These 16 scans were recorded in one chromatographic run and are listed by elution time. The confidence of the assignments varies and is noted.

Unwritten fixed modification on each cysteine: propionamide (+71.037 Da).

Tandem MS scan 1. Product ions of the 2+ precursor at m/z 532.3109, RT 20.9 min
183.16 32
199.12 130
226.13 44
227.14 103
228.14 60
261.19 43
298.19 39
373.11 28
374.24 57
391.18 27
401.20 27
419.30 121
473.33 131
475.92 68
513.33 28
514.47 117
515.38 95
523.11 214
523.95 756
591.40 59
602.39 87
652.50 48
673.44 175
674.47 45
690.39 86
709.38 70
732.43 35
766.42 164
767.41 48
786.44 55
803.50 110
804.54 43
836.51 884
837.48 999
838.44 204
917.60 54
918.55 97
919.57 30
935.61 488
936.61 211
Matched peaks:
261.19 y2 +NK
473.33 y4 +VL
602.39 y5 +E
673.44 y6 +A
836.51 y7 +Y
935.61 y8 +V
391.18 b3 +KVY
591.40 b5 +AE
690.39 b6 +V
803.50 b7 +L
918.55 y8-NH3
373.11 b3-H2O
786.44 b7-NH3
523.11 prec-H2O 2+
674.47 y6 M+1
804.54 b7 M+1
919.57 y8-NH3 M+1
936.61 y8 M+1
Possible peptides:
1. KVYAEVLNK (prob. 99%)
Modified residues: none
Intensity explained: 46%
Order not fixed by the main ion series: N8-K9

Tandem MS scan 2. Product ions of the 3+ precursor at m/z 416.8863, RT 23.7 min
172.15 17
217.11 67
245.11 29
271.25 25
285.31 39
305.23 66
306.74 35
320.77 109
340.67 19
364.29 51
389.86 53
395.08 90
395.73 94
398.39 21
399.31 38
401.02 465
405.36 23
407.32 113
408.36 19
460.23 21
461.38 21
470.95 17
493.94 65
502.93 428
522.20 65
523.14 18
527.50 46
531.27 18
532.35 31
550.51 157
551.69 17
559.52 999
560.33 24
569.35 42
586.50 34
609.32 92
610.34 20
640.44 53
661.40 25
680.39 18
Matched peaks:
407.32 y3 +YPK
609.32 y5 +SD
305.23 y5 2+
285.31 b3 +VAN
398.39 b4 +L
640.44 b6 +LE
320.77 b6 2+
364.29 b7 2+ +S
408.36 y3 M+1
610.34 y5 M+1
Possible peptides:
1. VANLLESDYPK (prob. 90%)
Modified residues: none
Intensity explained: 16%
Order not fixed by the main ion series: V1-N3, L5-E6, Y9-K11

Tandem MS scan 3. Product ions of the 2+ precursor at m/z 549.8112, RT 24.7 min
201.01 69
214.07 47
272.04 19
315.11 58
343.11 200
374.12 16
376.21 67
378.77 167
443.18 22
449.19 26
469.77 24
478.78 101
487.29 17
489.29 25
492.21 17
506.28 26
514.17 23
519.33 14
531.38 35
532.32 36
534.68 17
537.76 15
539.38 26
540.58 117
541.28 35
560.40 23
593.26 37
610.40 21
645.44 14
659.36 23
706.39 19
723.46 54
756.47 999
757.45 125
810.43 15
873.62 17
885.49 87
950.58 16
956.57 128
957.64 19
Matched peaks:
376.21 y4
489.29 y5 +L
560.40 y6 +A
659.36 y7 +V
756.47 y8 +P
378.77 y8 2+
885.49 y9 +E
443.18 y9 2+
956.57 y10 +A
478.78 y10 2+
214.07 b3 +AAA
343.11 b4 +E
539.38 b6 +PV
610.40 b7 +A
723.46 b8 +L
810.43 b9 +S
469.77 y10-H2O 2+
593.26 b7-NH3
315.11 a4
540.58 prec-H2O 2+
757.45 y8 M+1
957.64 y10 M+1
Possible peptides:
1. AAAEPVALSAAK (prob. 99%)
Modified residues: none
Intensity explained: 85%
Order not fixed by the main ion series: A10-K12

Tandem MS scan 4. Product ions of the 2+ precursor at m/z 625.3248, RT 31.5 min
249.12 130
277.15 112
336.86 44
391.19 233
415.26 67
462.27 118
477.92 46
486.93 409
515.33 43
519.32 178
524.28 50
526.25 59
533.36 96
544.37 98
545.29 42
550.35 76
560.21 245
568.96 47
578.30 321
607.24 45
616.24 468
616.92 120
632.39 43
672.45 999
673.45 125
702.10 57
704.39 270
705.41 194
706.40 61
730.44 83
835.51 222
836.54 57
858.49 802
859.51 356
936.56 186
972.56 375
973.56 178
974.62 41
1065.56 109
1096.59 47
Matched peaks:
462.27 y4
672.45 y6 +PI
336.86 y6 2+
835.51 y7 +Y
936.56 y8 +T
1065.56 y9 +E
533.36 y9 2+
568.96 y10 2+ +A
415.26 b4
578.30 b5 +Y
524.28 y9-H2O 2+
550.35 a5
616.24 prec-H2O 2+
673.45 y6 M+1
836.54 y7 M+1
Possible peptides:
1. IAETYPIGTER (prob. 99%)
Modified residues: none
Intensity explained: 41%
Order not fixed by the main ion series: P6-I7, G8-R11

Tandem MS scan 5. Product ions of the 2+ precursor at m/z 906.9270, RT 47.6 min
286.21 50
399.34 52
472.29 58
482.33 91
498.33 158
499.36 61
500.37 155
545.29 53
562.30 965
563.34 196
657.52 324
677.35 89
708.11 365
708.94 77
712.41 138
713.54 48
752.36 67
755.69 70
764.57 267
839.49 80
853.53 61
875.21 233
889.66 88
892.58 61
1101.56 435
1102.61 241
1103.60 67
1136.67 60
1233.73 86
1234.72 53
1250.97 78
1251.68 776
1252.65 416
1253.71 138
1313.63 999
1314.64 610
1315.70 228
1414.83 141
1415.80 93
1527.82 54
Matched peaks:
562.30 y5
677.35 y6 +D
1101.56 y10
1313.63 y12 +PD
657.52 y12 2+
1414.83 y13 +T
708.11 y13 2+
1527.82 y14 +L
764.57 y14 2+
286.21 b2 +WV
399.34 b3 +L
500.37 b4 +T
712.41 b6 +PD
1136.67 b10
1251.68 b11 +D
545.29 y5-NH3
482.33 b4-H2O
892.58 b8-H2O
1233.73 b11-H2O
472.29 a4
563.34 y5 M+1
713.54 b6 M+1
1102.61 y10 M+1
1234.72 b11-H2O M+1
1252.65 b11 M+1
1314.64 y12 M+1
1415.80 y13 M+1
Possible peptides:
1. WVLTPDPTPEDPGNM[Oxidation]K (prob. 90%)
Modified residues: oxidation on M15
Intensity explained: 83%
Order not fixed by the main ion series: W1-V2, P5-D6, P7-E10, P12-K16

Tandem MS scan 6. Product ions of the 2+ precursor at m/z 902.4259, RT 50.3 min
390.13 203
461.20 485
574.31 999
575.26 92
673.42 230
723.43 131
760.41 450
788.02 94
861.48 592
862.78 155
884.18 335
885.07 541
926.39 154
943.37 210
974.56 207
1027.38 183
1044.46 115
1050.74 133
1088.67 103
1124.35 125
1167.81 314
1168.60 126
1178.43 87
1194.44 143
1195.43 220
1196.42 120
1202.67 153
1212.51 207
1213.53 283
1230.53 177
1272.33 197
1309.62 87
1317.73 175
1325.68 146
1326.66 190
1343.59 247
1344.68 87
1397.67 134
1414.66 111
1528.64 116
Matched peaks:
390.13 y3 +NTR
461.20 y4 +A
574.31 y5 +L
673.42 y6 +V
760.41 y7 +S
861.48 y8 +T
974.56 y9 +L
1088.67 y10 +N
1202.67 y11 +N
1317.73 y12 +D
723.43 y13 2+ +Q
788.02 y14 2+ +E
943.37 b8
1044.46 b9 +T
1230.53 b11 +SV
1343.59 b12 +L
1414.66 b13 +A
1528.64 b14 +N
926.39 b8-NH3
1027.38 b9-NH3
1212.51 b11-H2O
1213.53 b11-NH3
1325.68 b12-H2O
1326.66 b12-NH3
1397.67 b13-NH3
575.26 y5 M+1
1344.68 b12 M+1
Possible peptides:
1. DNEQDNNLTSVLANTR (prob. 99%)
Modified residues: none
Intensity explained: 71%
Order not fixed by the main ion series: D1-N2, T15-R16

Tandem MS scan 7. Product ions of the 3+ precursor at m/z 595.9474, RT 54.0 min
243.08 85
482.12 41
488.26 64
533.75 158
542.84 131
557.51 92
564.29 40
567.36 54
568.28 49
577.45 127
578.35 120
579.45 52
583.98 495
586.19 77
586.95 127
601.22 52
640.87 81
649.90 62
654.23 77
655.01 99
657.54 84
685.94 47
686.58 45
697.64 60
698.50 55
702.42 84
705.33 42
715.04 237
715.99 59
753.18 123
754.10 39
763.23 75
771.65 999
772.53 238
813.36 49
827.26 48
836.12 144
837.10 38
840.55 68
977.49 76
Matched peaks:
567.36 y5
840.55 y8 +DTG
542.84 y10 2+ +PF
649.90 y12 2+ +IT
488.26 b5
702.42 b7 +IT
533.75 y10-H2O 2+
640.87 y12-H2O 2+
Possible peptides:
1. AADTEITPFDTGSFASR (prob. 90%)
Modified residues: none
Intensity explained: 15%
Order not fixed by the main ion series: A1-E5, I6-T7, P8-F9, D10-G12, S13-R17

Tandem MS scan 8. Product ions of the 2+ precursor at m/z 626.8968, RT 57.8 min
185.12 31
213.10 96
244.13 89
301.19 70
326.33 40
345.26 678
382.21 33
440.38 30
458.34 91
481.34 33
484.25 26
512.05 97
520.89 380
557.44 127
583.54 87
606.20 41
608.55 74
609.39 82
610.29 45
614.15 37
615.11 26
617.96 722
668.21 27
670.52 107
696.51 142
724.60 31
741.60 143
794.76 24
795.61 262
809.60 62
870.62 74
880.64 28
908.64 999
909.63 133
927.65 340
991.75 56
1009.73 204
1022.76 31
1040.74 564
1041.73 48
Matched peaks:
244.13 y2 +PK
345.26 y3 +T
458.34 y4 +L
557.44 y5 +V
670.52 y6 +L
741.60 y7 +A
870.62 y8 +E
927.65 y9 +G
1040.74 y10 +I
520.89 y10 2+
213.10 b2 +LV
326.33 b3 +I
583.54 b6 +GEA
696.51 b7 +L
795.61 b8 +V
908.64 b9 +L
1009.73 b10 +T
440.38 y4-H2O
724.60 y7-NH3
1022.76 y10-H2O
512.05 y10-H2O 2+
991.75 b10-H2O
185.12 a2
484.25 a5
880.64 a9
617.96 prec-H2O 2+
1041.73 y10 M+1
Possible peptides:
1. LVIGEALVLTPK (prob. 99%)
Modified residues: none
Intensity explained: 89%
Order not fixed by the main ion series: L1-V2, P11-K12

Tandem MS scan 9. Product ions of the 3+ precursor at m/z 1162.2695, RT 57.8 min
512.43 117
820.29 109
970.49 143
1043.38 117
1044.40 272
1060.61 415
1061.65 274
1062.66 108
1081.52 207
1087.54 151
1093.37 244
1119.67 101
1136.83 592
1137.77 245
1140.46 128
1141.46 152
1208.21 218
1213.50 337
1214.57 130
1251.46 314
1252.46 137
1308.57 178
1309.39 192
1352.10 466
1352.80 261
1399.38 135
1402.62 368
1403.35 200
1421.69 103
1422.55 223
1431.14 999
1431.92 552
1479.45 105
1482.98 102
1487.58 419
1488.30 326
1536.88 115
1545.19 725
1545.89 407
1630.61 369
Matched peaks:
1060.61 y12
1482.98 y16
820.29 y17 2+ +R
970.49 y20 2+ +EGN
1093.37 y22 2+ +VM[Oxidation]
1136.83 y23 2+ +S
1251.46 y26 2+ +SAA
1308.57 y27 2+ +N
1352.10 y28 2+ +S
1402.62 y29 2+ +T
1431.14 y30 2+ +G
1487.58 y31 2+ +L
1545.19 y32 2+ +D
512.43 b5
1421.69 y30-H2O 2+
1213.50 b13 or b24 2+
1061.65 y12 M+1
Possible peptides:
1. IIGIDLGTSNSAASVM[Oxidation]EGNRPVIIPSAEGTTVGGGK (prob. 90%)
Modified residues: oxidation on M16
Intensity explained: 55%
Order not fixed by the main ion series: I1-I4, S11-A13, V15-M16, E17-N19, P21-I24, P25-K36

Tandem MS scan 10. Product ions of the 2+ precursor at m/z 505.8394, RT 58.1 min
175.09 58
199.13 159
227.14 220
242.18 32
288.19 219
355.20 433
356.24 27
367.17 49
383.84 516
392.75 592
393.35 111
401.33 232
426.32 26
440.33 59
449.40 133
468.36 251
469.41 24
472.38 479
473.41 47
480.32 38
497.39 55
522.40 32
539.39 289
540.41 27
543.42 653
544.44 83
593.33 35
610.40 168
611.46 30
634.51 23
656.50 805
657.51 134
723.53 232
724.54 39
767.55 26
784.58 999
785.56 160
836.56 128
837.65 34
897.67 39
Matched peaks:
175.09 y1 +R
288.19 y2 +I
401.33 y3 +L
472.38 y4 +A
543.42 y5 +A
656.50 y6 +I
784.58 y7 +Q
392.75 y7 2+
897.67 y8 +L
449.40 y8 2+
227.14 b2 +IL
355.20 b3 +Q
468.36 b4 +I
539.39 b5 +A
610.40 b6 +A
723.53 b7 +L
836.56 b8 +I
767.55 y7-NH3
522.40 b5-NH3
593.33 b6-NH3
199.13 a2
440.33 a4
356.24 b3 M+1
469.41 b4 M+1
473.41 y4 M+1
540.41 b5 M+1
544.44 y5 M+1
611.46 b6 M+1
657.51 y6 M+1
724.54 b7 M+1
785.56 y7 M+1
837.65 b8 M+1
Possible peptides:
1. ILQIAALIR (prob. 99%)
Modified residues: none
Intensity explained: 89%
Order not fixed by the main ion series: none

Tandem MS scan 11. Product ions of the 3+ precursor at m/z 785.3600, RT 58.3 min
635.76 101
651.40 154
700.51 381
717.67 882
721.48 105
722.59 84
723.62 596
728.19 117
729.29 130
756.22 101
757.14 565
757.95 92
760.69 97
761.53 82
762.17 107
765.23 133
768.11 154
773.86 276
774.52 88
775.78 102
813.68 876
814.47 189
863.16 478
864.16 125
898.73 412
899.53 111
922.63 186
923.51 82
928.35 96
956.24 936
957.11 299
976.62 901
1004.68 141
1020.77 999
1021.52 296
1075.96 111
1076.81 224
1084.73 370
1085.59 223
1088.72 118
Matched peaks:
700.51 y11 2+
813.68 y13 2+ +II
863.16 y14 2+ +V
898.73 y15 2+ +A
956.24 y16 2+ +D
1020.77 y17 2+ +E
1084.73 y18 2+ +Q
723.62 y18 3+
729.29 b7
757.14 y12 2+ or y6
Possible peptides:
1. ADQEDAVIIFDHNESQYGFR (prob. 90%)
Modified residues: none
Intensity explained: 50%
Order not fixed by the main ion series: A1-D2, F10-R20

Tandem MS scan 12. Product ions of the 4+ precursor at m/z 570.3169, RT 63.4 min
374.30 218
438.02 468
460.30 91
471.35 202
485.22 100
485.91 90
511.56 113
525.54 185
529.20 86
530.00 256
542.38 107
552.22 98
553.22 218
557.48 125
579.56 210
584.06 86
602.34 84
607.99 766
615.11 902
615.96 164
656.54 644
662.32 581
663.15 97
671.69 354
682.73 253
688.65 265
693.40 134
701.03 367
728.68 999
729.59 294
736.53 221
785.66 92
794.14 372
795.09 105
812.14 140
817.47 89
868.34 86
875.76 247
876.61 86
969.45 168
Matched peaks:
817.47 y7
579.56 y10 2+ +VLK
615.11 y11 2+ +A
671.69 y12 2+ +L
728.68 y13 2+ +N
794.14 y14 2+ +M
875.76 y15 2+ +Y
688.65 y18 3+ +QGQ
529.20 b5
530.00 y9 2+ or y14 3+
Possible peptides:
1. SKQGQYMNLAVLKDDLTLIK (prob. 99%)
Modified residues: none
Intensity explained: 37%
Order not fixed by the main ion series: S1-K2, Q3-Q5, V11-K13, D14-K20

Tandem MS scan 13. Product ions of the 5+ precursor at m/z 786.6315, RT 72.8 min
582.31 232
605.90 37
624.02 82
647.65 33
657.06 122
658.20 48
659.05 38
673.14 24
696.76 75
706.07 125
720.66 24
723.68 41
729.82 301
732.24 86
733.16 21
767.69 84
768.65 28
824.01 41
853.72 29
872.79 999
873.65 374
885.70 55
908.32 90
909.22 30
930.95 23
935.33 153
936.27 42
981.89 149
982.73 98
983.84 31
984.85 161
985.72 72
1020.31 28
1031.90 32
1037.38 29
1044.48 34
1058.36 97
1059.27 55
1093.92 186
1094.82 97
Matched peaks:
732.24 y13 2+
767.69 y14 2+ +A
908.32 y17 2+ +API
981.89 y18 2+ +F
935.33 b17 2+
984.85 b18 2+ +V
657.06 b18 3+
1058.36 b19 2+ +F
706.07 b19 3+
1093.92 b20 2+ +A
729.82 b20 3+
Possible peptides:
1. LKETLLGDSLADEKQQVVFAPIAFPEPVFSSSIKPK (prob. 90%)
Modified residues: none
Intensity explained: 36%
Order not fixed by the main ion series: L1-V17, P21-I22, F24-K36

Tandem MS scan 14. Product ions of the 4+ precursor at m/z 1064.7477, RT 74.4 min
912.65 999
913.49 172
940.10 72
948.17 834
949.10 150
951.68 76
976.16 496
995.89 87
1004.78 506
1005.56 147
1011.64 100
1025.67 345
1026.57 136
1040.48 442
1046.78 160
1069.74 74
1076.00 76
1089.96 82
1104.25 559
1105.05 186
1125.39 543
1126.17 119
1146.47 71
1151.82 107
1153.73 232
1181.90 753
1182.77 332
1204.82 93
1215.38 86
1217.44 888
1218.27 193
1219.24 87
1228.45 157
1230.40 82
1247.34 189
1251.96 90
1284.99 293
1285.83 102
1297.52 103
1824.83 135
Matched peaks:
1069.74 y9
912.65 y16 2+
948.17 y17 2+ +A
1004.78 y18 2+ +L
1040.48 y19 2+ +A
1104.25 y21 2+ +AG
1153.73 y22 2+ +V
976.16 b17 2+
1025.67 b18 2+ +V
1089.96 b20 2+ +AG
1125.39 b21 2+ +A
1181.90 b22 2+ +L
1217.44 b23 2+ +A
1284.99 b36 3+
Possible peptides:
1. AMLVAEDQAM[Oxidation]DKEELMEVAGALAPAEEEAKMEYAAVEEK (prob. 35%)
2. AM[Oxidation]LVAEDQAMDKEELMEVAGALAPAEEEAKMEYAAVEEK (prob. 30%)
3. AMLVAEDQAMDKEELM[Oxidation]EVAGALAPAEEEAKMEYAAVEEK (prob. 20%)

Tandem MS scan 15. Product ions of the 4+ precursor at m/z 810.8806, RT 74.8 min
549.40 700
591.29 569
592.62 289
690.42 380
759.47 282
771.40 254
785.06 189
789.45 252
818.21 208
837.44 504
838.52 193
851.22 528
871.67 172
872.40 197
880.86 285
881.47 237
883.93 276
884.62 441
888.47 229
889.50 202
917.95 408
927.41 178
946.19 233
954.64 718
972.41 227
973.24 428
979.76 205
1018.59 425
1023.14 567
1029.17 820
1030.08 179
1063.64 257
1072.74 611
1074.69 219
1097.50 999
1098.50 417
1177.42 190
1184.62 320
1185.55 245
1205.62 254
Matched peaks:
591.29 y5
837.44 y7 +FV
1097.50 y9 +PY
549.40 y9 2+
1184.62 y10 +S
759.47 y13 2+ +GYL
880.86 y15 2+ +DQ
954.64 y16 2+ +F
1018.59 y17 2+ +Q
1177.42 y20 2+ +EGM
789.45 b8
888.47 b9 +V
1074.69 b11 +EG
1205.62 b12 +M
972.41 b18 2+
1029.17 b19 2+ +L
1072.74 b20 2+ +S
771.40 b8-H2O
1063.64 b20-H2O 2+
690.42 y6 or b7
838.52 y7 M+1
1098.50 y9 M+1
1185.55 y10 M+1
Possible peptides:
1. STATTLDVVEGMQFDQGYLSPYFVTDAER (prob. 90%)
Modified residues: none
Intensity explained: 65%
Order not fixed by the main ion series: S1-V8, E10-G11, D15-Q16, G17-Y18, P21-Y22, F23-V24, T25-R29

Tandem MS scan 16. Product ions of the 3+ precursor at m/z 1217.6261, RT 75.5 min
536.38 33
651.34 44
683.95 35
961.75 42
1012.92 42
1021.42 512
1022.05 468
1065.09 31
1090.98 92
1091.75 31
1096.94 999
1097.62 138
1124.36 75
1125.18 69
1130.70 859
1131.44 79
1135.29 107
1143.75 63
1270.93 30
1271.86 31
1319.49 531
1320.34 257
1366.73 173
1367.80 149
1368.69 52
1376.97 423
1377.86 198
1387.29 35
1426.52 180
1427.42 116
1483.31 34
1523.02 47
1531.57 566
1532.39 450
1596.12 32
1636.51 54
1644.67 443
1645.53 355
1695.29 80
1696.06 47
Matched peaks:
1366.73 y12
683.95 y12 2+
1135.29 y21 2+
1270.93 y24 2+ +ASL
1319.49 y25 2+ +P
1376.97 y26 2+ +D
1426.52 y27 2+ +V
1531.57 y29 2+ +PL
1021.42 y29 3+
1596.12 y30 2+ +E
1644.67 y31 2+ +P
1096.94 y31 3+
1695.29 y32 2+ +T
1130.70 y32 3+
1097.62 y20-H2O 2+
1090.98 y31-H2O 3+ or y31-NH3 3+
1367.80 y12 M+1
Possible peptides:
1. YVTPEPLVDPASLGFAEEAANLPVFFNTTLDGKK (prob. 90%)
Modified residues: none
Intensity explained: 67%
Order not fixed by the main ion series: Y1-V2, P6-L7, A11-L13, G14-L22, P23-K34

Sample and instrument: The sample: run type: fraction series; organism: Methanosaeta and Candidatus Velamenicoccus archaeovorus (enrichment culture); material: cells; medium: methanogenic medium with limonene as carbon source; extract: 10 000 S pellet (10kS cells); fraction: gel slice 04. The protein sample was treated with trypsin for digestion. Precursors were fragmented using CID; instrument: LTQ Orbitrap Velos. MS2 resolution: low (0.5 m/z tolerance).